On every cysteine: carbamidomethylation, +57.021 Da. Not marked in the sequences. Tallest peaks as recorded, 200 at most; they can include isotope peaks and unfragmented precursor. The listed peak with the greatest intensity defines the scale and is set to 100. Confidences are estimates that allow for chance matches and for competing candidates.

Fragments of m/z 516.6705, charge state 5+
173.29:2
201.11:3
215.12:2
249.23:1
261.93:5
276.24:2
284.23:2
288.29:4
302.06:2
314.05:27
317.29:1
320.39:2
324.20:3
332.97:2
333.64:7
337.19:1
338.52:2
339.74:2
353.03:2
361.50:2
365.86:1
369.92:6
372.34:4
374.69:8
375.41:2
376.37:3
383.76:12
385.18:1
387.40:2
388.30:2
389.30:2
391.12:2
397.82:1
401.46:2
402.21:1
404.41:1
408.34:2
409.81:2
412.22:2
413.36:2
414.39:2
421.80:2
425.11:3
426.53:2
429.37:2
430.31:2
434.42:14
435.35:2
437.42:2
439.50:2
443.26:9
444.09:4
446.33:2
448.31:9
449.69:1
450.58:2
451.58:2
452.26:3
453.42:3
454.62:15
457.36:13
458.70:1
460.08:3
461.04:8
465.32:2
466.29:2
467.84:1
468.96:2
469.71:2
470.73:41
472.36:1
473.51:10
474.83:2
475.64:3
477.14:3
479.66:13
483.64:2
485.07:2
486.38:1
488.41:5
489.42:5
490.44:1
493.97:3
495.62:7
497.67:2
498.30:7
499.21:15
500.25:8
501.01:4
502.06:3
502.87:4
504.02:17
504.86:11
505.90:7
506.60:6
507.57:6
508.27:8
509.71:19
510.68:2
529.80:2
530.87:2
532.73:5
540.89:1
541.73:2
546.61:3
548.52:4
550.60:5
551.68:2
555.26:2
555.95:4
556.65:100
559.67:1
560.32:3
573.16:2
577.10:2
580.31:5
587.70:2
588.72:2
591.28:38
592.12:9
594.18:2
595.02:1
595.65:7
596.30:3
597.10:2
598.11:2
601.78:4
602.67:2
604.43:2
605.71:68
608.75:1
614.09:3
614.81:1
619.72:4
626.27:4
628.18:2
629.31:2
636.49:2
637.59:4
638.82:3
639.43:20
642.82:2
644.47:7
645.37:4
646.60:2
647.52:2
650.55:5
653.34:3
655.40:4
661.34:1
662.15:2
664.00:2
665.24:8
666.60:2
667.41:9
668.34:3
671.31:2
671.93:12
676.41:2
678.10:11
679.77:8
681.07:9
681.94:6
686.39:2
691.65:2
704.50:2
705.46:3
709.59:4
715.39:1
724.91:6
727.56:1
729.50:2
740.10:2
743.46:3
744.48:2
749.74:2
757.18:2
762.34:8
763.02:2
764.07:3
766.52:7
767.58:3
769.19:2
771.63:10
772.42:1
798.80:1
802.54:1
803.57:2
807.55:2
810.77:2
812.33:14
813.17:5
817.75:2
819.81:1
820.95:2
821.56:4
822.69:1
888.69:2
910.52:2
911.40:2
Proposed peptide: no confident match

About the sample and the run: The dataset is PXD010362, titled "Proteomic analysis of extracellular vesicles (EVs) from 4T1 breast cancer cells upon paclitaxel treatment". Organism of origin: Mus musculus. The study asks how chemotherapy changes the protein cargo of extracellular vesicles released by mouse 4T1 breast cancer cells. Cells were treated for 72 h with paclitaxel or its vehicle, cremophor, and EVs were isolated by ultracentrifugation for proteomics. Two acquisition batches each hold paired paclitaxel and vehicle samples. Recorded for this sample: strain: 4T1; material: extracellular vesicles; treatment: paclitaxel; time: 72 h; medium: EV-depleted medium with 5% FBS. Tandem mass spectra were obtained on LTQ Orbitrap Elite. Fragments were measured at unit resolution, so match them within 0.5 m/z.